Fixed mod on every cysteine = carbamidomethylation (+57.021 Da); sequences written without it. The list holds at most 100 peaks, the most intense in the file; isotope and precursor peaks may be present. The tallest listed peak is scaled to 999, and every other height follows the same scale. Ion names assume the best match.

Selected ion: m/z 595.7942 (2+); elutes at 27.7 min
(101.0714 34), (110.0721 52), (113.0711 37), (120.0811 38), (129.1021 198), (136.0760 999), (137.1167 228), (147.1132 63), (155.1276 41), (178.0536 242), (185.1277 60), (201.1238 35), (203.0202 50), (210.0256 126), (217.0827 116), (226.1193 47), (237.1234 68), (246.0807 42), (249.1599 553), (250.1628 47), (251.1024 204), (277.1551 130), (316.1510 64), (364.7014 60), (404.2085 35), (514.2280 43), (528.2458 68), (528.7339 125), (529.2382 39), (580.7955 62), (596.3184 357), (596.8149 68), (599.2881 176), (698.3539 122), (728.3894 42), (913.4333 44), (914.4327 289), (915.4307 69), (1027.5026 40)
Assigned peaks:
imm(Y)	136.0760
y1-H2O	137.1167
y1	155.1276
int(LS)	201.1238
int(SE)	217.0827
a2	249.1599
a2+i	250.1628
b2	277.1551
int(SEV)	316.1510
y5	528.2458
y6	599.2881
y7	698.3539
y9	914.4327
y9+i	915.4307
y10	1027.5026
Candidate peptides:
- YLSEVASGDNK(+8) (confidence 99%)
Mass error: +2.7 ppm | Share of listed intensity explained: 58% | Backbone bonds with an ion: 6 of 10 | Residues whose order the peaks leave open: S3-E4, S7-N10

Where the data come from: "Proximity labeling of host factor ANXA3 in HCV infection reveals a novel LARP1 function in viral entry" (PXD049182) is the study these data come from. Experimental condition: organism: Homo sapiens; hepatitis C virus; strain: Huh7.5; material: cell lysate streptavidin pull-down; extract: biotinylated proteins, streptavidin enrichment, in-gel trypsin digest. The sample was digested using trypsin. The peptide ions were fragmented by HCD; the mass spectrometer was Q Exactive.